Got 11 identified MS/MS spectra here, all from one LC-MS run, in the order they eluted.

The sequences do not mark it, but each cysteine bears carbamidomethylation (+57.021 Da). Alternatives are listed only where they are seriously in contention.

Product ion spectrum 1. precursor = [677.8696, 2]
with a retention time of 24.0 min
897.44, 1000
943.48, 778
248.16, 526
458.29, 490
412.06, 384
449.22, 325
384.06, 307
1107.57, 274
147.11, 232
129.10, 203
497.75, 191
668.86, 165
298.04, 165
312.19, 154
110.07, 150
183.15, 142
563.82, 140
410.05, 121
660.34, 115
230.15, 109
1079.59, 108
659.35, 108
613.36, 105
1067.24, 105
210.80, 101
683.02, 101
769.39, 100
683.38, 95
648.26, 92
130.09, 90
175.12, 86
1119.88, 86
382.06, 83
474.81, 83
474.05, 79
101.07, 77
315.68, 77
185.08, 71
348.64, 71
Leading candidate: VEREPSAQPITK (99%)
Modified residues: none; Cleavages seen: 6 of 11; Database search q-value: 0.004
Ion assignments: 897.44 b8, 248.16 y2, 458.29 y4, 449.22 b8 2+, 1107.57 b10, 147.11 y1, 129.10 y1-H2O, 497.75 b9 2+, 668.86 precursor-H2O 2+, 312.19 int. PIT, 563.82 y10 2+, 230.15 y2-H2O, 1079.59 a10, 769.39 b7, 130.09 y1-NH3, 101.07 imm Q

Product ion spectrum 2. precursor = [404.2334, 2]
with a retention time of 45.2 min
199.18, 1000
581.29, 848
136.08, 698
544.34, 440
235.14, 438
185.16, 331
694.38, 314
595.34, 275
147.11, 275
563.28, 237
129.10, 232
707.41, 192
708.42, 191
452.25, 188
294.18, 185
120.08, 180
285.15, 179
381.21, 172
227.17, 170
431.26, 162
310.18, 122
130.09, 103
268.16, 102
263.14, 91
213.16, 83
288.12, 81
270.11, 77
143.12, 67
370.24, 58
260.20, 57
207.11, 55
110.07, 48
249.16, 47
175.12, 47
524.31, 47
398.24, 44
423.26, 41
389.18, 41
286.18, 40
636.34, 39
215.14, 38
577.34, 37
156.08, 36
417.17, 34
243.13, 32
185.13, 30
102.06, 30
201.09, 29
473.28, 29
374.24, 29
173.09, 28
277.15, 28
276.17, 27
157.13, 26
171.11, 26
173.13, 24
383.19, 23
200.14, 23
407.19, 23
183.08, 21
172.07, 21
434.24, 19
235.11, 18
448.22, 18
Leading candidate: LIEASFK (99%)
Modified residues: none; Cleavages seen: 6 of 6; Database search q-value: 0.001
Ion assignments: 199.18 a2, 581.29 y5, 694.38 y6, 147.11 y1, 563.28 y5-H2O, 129.10 y1-H2O, 452.25 y4, 294.18 y2, 120.08 imm F, 381.21 y3, 227.17 b2, 130.09 y1-NH3, 288.12 int. EAS, 270.11 int. EAS-H2O, 207.11 int. SF-CO, 215.14 int. IE-CO, 243.13 int. IE, 102.06 imm E, 201.09 int. EA, 173.09 int. EA-CO, 277.15 y2-NH3, 276.17 y2-H2O, 183.08 int. EA-H2O, 434.24 y4-H2O, 235.11 int. SF

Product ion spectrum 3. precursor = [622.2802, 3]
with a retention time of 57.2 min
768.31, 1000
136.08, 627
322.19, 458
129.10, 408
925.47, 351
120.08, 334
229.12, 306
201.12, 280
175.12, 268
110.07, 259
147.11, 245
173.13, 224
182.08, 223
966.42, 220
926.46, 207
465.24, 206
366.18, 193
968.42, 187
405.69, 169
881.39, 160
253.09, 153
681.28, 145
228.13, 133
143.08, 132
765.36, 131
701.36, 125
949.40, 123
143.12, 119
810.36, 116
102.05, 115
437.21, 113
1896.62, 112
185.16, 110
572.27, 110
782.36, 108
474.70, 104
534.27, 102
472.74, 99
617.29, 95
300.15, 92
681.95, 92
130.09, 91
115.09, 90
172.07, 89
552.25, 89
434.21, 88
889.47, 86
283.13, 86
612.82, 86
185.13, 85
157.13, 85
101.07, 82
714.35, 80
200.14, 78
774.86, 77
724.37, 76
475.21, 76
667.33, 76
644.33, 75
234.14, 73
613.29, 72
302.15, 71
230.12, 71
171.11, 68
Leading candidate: HDIVSSNGSSISEDDFR (99%)
Modified residues: none; Cleavages seen: 11 of 16; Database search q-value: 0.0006
Ion assignments: 768.31 y6, 322.19 y2, 120.08 imm F, 175.12 y1, 110.07 imm H, 966.42 b10-H2O, 465.24 b4, 366.18 b3, 968.42 y8, 405.69 b8 2+, 881.39 y7, 253.09 b2, 681.28 y5, 810.36 b8, 102.05 imm E, 437.21 y3, 534.27 b5-H2O

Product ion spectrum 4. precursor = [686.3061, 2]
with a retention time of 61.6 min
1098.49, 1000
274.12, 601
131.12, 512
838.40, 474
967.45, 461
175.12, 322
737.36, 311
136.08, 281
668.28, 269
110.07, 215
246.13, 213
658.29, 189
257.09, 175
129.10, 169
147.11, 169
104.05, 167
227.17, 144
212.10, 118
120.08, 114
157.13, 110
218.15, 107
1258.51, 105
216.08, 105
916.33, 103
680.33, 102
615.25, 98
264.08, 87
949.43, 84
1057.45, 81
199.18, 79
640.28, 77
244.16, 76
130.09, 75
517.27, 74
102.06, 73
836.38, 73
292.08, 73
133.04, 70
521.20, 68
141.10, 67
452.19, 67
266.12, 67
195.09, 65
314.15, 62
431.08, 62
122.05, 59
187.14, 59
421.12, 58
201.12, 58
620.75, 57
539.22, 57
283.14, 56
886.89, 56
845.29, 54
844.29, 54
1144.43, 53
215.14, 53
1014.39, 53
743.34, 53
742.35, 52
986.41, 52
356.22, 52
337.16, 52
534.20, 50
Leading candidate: LCMETGYNLDR (99%)
Modified residues: only the fixed ones; Cleavages seen: 8 of 10; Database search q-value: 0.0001
Ion assignments: 1098.49 y9, 274.12 b2, 838.40 y7, 967.45 y8, 175.12 y1, 737.36 y6, 136.08 imm Y, 246.13 a2, 104.05 imm M, 1258.51 y10, 680.33 y5, 264.08 int. CM-CO, 949.43 y8-H2O, 517.27 y4, 102.06 imm E, 292.08 int. CM, 133.04 imm C(cam), 421.12 int. CME, 534.20 b4

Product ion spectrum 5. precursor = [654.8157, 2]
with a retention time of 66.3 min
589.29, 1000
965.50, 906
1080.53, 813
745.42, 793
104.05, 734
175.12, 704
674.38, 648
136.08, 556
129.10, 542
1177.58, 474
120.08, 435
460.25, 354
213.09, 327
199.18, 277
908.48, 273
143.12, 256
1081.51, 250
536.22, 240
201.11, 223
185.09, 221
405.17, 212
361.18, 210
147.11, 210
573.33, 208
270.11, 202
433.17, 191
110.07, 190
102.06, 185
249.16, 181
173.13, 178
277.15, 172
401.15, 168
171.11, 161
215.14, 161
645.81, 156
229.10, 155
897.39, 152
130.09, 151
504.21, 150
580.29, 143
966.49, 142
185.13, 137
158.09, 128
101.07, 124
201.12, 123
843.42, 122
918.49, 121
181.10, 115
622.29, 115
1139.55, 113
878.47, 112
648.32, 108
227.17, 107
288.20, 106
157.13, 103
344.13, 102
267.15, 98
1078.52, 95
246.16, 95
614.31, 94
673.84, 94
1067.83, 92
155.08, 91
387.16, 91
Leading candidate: MPDGYATIVGER (99%)
Modified residues: none; Cleavages seen: 10 of 11; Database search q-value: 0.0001
Ion assignments: 589.29 y11 2+, 965.50 y9, 1080.53 y10, 745.42 y7, 104.05 imm M, 175.12 y1, 674.38 y6, 136.08 imm Y, 1177.58 y11, 460.25 y4, 213.09 int. PD, 908.48 y8, 201.11 a2, 185.09 int. PD-CO, 361.18 y3, 573.33 y5, 270.11 int. PDG, 433.17 int. PDGY, 102.06 imm E, 401.15 b4, 215.14 int. TI, 645.81 precursor-H2O 2+, 229.10 b2, 504.21 int. PDGYA, 580.29 y11-H2O 2+, 158.09 y1-NH3, 344.13 b3

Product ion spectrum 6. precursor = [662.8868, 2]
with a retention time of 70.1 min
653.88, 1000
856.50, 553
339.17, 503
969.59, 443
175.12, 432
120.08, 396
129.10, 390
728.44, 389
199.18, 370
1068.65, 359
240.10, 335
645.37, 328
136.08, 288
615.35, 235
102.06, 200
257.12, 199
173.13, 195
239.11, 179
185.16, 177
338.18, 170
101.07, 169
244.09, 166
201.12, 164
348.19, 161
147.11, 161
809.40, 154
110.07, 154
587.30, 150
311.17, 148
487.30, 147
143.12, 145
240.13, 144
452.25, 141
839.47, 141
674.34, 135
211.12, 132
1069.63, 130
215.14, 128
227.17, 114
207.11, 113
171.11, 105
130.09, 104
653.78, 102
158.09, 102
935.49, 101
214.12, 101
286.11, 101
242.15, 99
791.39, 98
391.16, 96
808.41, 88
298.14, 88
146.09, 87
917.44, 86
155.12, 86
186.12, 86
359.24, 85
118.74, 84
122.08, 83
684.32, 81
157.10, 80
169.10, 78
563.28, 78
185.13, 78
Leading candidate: QQVLQLQQALR (99%)
Modified residues: none; Cleavages seen: 8 of 10; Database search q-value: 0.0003
Ion assignments: 653.88 precursor-H2O 2+, 856.50 y7, 339.17 b3-NH3, 969.59 y8, 175.12 y1, 728.44 y6, 1068.65 y9, 240.10 b2-NH3, 615.35 y5, 257.12 b2, 239.11 b2-H2O, 338.18 b3-H2O, 101.07 a1, 487.30 y4, 452.25 b4-NH3, 839.47 y7-NH3, 158.09 y1-NH3, 242.15 int. LQ, 359.24 y3, 185.13 int. AL

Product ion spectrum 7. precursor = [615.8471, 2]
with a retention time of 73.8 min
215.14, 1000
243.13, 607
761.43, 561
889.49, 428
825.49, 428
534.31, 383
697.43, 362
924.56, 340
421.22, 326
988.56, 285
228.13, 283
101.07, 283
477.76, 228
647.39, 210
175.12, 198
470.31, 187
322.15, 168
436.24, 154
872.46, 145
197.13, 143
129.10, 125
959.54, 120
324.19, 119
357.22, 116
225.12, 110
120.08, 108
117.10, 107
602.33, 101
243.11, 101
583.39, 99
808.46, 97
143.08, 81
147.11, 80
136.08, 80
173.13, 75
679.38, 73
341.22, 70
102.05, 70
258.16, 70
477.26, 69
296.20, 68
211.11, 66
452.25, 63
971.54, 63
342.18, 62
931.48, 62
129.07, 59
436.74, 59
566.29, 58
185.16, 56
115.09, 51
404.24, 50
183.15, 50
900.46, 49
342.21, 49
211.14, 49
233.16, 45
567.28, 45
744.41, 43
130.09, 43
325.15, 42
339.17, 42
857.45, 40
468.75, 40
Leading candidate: EIVQNLLVM[+15.9949]R (99%)
Modified residues: oxidation on M9; Cleavages seen: 8 of 9; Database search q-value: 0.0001
Ion assignments: 215.14 a2, 243.13 b2, 761.43 y6, 889.49 y7, 825.49 y7-CH4SO, 534.31 y4, 697.43 y6-CH4SO, 924.56 y8-CH4SO, 421.22 y3, 988.56 y8, 228.13 int. VQ, 101.07 imm Q, 647.39 y5, 175.12 y1, 470.31 y4-CH4SO, 322.15 y2, 872.46 y7-NH3, 324.19 b3-H2O, 357.22 y3-CH4SO, 225.12 b2-H2O, 243.11 int. QN, 583.39 y5-CH4SO, 679.38 b6-H2O, 341.22 int. IVQ, 102.05 a1, 258.16 y2-CH4SO, 452.25 b4-H2O, 971.54 y8-NH3, 342.18 int. VQN, 436.74 y7-NH3 2+, 566.29 b5-H2O, 567.28 b5-NH3, 744.41 y6-NH3

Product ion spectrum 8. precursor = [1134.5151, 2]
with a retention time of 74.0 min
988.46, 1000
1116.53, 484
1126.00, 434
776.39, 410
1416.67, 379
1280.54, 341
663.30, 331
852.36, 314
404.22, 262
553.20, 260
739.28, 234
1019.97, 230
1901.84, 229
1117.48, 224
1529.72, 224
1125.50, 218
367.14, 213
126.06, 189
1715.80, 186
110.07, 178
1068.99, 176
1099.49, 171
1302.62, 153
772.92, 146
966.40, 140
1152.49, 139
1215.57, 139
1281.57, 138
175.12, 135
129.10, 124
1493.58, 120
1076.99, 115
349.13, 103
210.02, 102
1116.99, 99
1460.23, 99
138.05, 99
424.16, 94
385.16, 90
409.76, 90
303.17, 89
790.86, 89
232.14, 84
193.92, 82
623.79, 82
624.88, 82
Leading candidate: DNHGEWINSVQPDIGSDTAGR (99%)
Modified residues: none; Cleavages seen: 17 of 20; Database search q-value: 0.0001
Ion assignments: 988.46 y10, 1116.53 y11, 1126.00 precursor-NH3 2+, 776.39 y8, 1416.67 y14, 1280.54 b11, 663.30 y7, 852.36 b7, 404.22 y4, 553.20 b5, 739.28 b6, 1019.97 y19 2+, 1125.50 precursor-H2O 2+, 367.14 b3, 1715.80 y16, 110.07 imm H, 1099.49 y11-NH3, 1302.62 y13, 966.40 b8, 1152.49 b10, 1215.57 y12, 175.12 y1, 1076.99 y20 2+, 349.13 b3-H2O, 424.16 b4, 303.17 y3, 232.14 y2

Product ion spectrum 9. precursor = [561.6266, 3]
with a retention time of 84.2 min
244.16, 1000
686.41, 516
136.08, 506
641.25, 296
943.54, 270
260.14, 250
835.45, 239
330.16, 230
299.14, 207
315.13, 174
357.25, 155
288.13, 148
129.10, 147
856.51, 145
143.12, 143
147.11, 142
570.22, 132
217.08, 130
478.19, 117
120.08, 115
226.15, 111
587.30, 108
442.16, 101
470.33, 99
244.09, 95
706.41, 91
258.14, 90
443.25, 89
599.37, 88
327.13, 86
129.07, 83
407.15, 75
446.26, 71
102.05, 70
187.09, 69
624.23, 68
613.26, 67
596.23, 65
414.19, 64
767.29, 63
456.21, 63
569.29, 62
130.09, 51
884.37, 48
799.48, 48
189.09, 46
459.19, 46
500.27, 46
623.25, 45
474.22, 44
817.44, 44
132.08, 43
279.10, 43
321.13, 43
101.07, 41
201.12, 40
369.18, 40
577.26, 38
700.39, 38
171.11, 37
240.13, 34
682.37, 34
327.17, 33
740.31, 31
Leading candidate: YYDQAVSGISEIIPK (99%)
Modified residues: none; Cleavages seen: 13 of 14; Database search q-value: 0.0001
Ion assignments: 244.16 y2, 686.41 y6, 136.08 imm Y, 641.25 b5, 943.54 y9, 330.16 int. ISE, 299.14 a2, 315.13 int. DQA, 357.25 y3, 129.10 y1-H2O, 856.51 y8, 143.12 int. AV-CO, 147.11 y1, 570.22 b4, 217.08 int. SE, 478.19 int. YDQA, 226.15 y2-H2O, 442.16 b3, 470.33 y4, 244.09 int. DQ, 258.14 int. AVS, 443.25 int. ISEI, 599.37 y5, 327.13 b2, 407.15 int. YDQ, 102.05 imm E, 624.23 b5-NH3, 613.26 a5, 130.09 y1-NH3, 884.37 b8, 799.48 y7, 189.09 int. SE-CO, 623.25 b5-H2O, 279.10 int. YD, 101.07 imm Q, 201.12 int. IS, 171.11 int. AV, 240.13 int. AVS-H2O

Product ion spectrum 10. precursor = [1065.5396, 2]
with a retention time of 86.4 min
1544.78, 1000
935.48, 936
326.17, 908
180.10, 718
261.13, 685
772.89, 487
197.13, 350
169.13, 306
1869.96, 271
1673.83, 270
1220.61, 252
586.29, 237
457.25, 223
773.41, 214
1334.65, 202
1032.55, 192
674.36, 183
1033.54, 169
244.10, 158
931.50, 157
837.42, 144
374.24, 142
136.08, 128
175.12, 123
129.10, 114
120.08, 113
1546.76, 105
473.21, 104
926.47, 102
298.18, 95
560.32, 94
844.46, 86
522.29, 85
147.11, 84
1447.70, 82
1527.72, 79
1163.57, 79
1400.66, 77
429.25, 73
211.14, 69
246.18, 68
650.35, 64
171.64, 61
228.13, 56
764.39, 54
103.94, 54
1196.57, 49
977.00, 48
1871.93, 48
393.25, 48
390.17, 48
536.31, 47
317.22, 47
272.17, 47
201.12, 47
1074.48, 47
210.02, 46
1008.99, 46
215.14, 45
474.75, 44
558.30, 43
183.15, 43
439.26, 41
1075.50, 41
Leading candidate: IM[+15.9949]PVEPLNGMTSAVNWGAVK (99%)
Modified residues: oxidation on M2; Cleavages seen: 15 of 19; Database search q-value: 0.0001
Ion assignments: 1544.78 y15, 935.48 y18 2+, 326.17 int. PVE, 261.13 b2, 772.89 y15 2+, 197.13 b2-CH4SO, 1869.96 y18, 1673.83 y16, 1220.61 y12, 586.29 b5, 457.25 b4, 1334.65 y13, 1032.55 y10, 674.36 y6, 1033.54 precursor-CH4SO 2+, 931.50 y9, 837.42 y16 2+, 374.24 y4, 129.10 y1-H2O, 473.21 int. M[+15.9949]PVE, 926.47 y18-H2O 2+, 560.32 y5, 844.46 y8, 522.29 b5-CH4SO, 147.11 y1, 429.25 a4, 211.14 int. PL, 246.18 y2, 650.35 int. PVEPLN, 228.13 int. LN, 764.39 y15-NH3 2+, 977.00 y19-CH4SO 2+, 393.25 b4-CH4SO, 536.31 int. PVEPL, 317.22 y3, 1008.99 y19 2+, 183.15 int. PL-CO, 439.26 int. VEPL

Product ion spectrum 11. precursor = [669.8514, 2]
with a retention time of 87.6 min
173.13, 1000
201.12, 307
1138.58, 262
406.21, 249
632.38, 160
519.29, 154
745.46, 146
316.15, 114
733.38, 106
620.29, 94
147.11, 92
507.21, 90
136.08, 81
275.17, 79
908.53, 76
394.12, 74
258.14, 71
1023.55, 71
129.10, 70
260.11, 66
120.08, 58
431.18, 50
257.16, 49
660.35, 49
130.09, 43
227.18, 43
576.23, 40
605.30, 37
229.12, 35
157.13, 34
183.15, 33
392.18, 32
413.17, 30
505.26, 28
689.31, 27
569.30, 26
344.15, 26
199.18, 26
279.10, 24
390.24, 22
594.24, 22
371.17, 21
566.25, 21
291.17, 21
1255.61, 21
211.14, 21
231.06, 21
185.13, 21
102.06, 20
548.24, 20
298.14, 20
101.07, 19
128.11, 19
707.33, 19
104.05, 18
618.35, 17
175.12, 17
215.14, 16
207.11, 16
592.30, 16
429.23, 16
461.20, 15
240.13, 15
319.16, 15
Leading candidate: SLDDYLLIMQK (99%)
Modified residues: none; Cleavages seen: 9 of 10; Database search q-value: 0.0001
Ion assignments: 173.13 a2, 201.12 b2, 1138.58 y9, 406.21 y3, 632.38 y5, 519.29 y4, 745.46 y6, 316.15 b3, 147.11 y1, 507.21 int. LDDY, 136.08 imm Y, 275.17 y2, 908.53 y7, 394.12 int. DDY, 258.14 y2-NH3, 1023.55 y8, 129.10 y1-H2O, 260.11 int. MQ, 431.18 b4, 257.16 y2-H2O, 130.09 y1-NH3, 227.18 int. LL, 576.23 b5-H2O, 229.12 int. LD, 392.18 int. DYL, 413.17 b4-H2O, 505.26 int. DYLL, 689.31 b6-H2O, 344.15 int. LDD, 199.18 int. LL-CO, 279.10 int. DY, 390.24 int. YLL, 594.24 b5, 566.25 a5, 231.06 int. DD, 298.14 b3-H2O, 101.07 imm Q, 707.33 b6, 104.05 imm M

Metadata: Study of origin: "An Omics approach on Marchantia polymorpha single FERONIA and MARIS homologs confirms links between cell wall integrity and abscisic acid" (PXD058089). The sample under study is from Marchantia polymorpha. Recorded for this sample: run type: fraction series; material: thallus with rhizoids; pooled conditions: Tak-1, Tak-2, Mpfer-1, Mpmri-1; extract: strong cation exchange fractionation; fraction: SCX fraction 7. Enzyme used for proteolysis: trypsin. Spectra from Q Exactive Plus, fragmentation method HCD.